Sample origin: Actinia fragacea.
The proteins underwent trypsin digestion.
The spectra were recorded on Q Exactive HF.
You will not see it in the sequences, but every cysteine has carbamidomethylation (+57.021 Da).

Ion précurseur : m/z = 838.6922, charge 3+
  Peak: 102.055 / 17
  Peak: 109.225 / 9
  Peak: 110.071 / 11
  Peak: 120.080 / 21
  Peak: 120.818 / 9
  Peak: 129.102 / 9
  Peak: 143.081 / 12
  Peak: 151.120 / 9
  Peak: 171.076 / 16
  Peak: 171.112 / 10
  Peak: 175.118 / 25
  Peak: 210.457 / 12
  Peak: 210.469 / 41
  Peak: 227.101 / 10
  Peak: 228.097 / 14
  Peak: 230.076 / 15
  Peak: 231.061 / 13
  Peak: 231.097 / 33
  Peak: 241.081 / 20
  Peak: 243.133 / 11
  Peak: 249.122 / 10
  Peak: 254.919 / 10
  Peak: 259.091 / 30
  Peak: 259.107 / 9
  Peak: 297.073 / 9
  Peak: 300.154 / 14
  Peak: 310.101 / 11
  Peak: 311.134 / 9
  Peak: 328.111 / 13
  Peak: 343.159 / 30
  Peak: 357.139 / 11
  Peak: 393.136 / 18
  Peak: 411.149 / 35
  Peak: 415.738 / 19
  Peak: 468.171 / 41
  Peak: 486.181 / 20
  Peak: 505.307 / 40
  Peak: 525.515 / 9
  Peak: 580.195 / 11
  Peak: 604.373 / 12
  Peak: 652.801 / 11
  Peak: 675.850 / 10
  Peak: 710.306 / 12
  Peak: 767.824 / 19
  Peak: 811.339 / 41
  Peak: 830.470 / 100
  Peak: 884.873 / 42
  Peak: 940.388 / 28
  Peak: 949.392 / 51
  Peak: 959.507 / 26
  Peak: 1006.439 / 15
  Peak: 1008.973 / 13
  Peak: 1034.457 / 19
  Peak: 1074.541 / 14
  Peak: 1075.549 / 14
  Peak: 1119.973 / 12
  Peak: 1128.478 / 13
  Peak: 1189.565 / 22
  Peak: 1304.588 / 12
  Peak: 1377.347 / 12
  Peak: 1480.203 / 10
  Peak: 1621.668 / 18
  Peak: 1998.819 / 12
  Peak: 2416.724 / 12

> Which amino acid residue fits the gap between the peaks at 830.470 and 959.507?
For a gap of 129.037, the match is glutamate (E), with residue mass 129.043.

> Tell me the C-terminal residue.
R, arginine.

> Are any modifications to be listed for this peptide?
No reportable modification.

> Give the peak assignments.
830.470 (y7); 949.392 (y16 2+); 884.873 (y15 2+); 811.339 (y14 2+); 505.307 (y4); 231.097 (a2); 259.091 (b2); 940.388 (y16-H2O 2+); 959.507 (y8); 175.118 (y1); 1189.565 (y10); 120.080 (imm. F); 486.181 (b5-H2O); 241.081 (b2-H2O); 1034.457 (y18 2+); 415.738 (y7 2+); 767.824 (y13 2+); 1621.668 (y14); 102.055 (a1); 1075.549 (y9 M+1); 1074.541 (y9); 300.154 (int. GLE); 1128.478 (y20 2+); 328.111 (b3-H2O); 231.061 (int. DD); 1119.973 (y20-NH3 2+); 1304.588 (y11); 604.373 (y5); 710.306 (y12 2+); 243.133 (int. LE); 652.801 (y11 2+); 171.112 (int. GL); 227.101 (int. EP)

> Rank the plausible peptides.
EESTGLEFSDDDDDEPEVTTKR [99%]

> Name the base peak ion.
m/z 830.470 = y7; the last 7 residues (PEVTTKR), charge 1+.

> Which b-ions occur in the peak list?
b2.

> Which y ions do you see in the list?
y1, y4, y5, y7, y8, y9, y10, y11, y12, y13, y14, y15, y16, y18 and y20.

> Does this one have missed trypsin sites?
Cleavage was missed after K21, for a total of 1.